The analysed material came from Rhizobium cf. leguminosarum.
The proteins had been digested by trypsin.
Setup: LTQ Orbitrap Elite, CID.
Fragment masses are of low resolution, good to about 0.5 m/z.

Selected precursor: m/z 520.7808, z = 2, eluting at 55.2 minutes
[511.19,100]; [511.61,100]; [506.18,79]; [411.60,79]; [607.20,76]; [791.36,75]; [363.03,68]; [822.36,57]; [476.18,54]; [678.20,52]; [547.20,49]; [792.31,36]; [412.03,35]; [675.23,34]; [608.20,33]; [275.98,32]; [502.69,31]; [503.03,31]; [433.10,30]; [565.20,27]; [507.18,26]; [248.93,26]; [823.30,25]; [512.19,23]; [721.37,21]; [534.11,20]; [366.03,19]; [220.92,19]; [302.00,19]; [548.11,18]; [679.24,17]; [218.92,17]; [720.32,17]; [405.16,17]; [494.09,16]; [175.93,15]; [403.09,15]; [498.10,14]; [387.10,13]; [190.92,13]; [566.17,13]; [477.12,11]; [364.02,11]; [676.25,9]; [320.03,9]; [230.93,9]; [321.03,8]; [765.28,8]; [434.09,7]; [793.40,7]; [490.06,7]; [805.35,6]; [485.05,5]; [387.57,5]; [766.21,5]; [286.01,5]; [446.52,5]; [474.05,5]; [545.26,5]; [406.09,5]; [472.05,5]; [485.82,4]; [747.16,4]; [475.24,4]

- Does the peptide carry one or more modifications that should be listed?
  The answer is no.

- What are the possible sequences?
  AFFQALSTR
Match confidence: almost certain
Lower-ranked matches: none close

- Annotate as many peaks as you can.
  precursor-H2O++ 511.61 | y7++ 411.60 | y3 363.03 | y7 822.36 | y4 476.18 | b6 678.20 | y5 547.20 | y6 675.23 | y2 275.98 | b5 565.20 | y7 M+1 823.30 | b3 366.03 | b6 M+1 679.24 | b2 218.92 | b4 494.09 | a2 190.92 | b5 M+1 566.17 | y3 M+1 364.02 | y6 M+1 676.25 | b7 765.28 | y7-NH3 805.35 | y8++ 485.05 | b7 M+1 766.21 | b7-H2O 747.16

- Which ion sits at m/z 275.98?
  The ion observed at m/z 275.98 is y2. It represents the last 2 residues (TR), charge 1+.

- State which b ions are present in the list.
  b2, b3, b4, b5, b6 and b7.

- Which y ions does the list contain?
  y2, y3, y4, y5, y6, y7 and y8.

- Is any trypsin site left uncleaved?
  There are none.